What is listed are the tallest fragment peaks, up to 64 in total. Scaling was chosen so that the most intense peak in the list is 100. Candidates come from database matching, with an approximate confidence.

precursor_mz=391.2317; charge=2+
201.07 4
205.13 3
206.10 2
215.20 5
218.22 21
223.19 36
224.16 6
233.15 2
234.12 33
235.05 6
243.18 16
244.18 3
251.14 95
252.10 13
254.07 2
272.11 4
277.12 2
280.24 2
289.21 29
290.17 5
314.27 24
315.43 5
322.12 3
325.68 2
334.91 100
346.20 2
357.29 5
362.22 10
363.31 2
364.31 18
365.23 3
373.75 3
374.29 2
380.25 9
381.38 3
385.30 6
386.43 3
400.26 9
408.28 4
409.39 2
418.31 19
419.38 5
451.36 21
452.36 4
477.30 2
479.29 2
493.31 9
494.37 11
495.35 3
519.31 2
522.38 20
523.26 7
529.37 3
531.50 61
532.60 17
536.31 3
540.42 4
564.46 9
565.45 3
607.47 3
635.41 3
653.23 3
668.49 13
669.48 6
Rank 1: LHLEAAK
Certainty: 99%
Chemical formula: C35H60N10O10
Calculated monoisotopic mass: 780.4494 Da
Bond coverage: 6 of 6
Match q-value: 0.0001
Precursor neutral mass: 780.449 Da
Order not shown by the fragments: none
Assigned peaks: 218.22 y(2) | 289.21 y(3) | 418.31 y(4) | 531.50 y(5) | 668.49 y(6) | 334.91 y(6)^2 | 251.14 b(2) | 364.31 b(3) | 493.31 b(4) | 564.46 b(5) | 635.41 b(6) | 400.26 y(4)-18 | 233.15 b(2)-18 | 346.20 b(3)-18 | 223.19 a(2) | 365.23 b(3) M+1 | 419.38 y(4) M+1 | 532.60 y(5) M+1 | 565.45 b(5) M+1 | 669.48 y(6) M+1

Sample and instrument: The sample originates from Arabidopsis thaliana. Recorded for this sample: genotype: DCS4 overexpression (Flag tag); treatment: immunoprecipitation bait DCS4 (Flag tag). The proteins underwent trypsin digestion. The peptide ions were fragmented by HCD; the mass spectrometer was Orbitrap Fusion. Fragment m/z values are accurate only to about 0.5.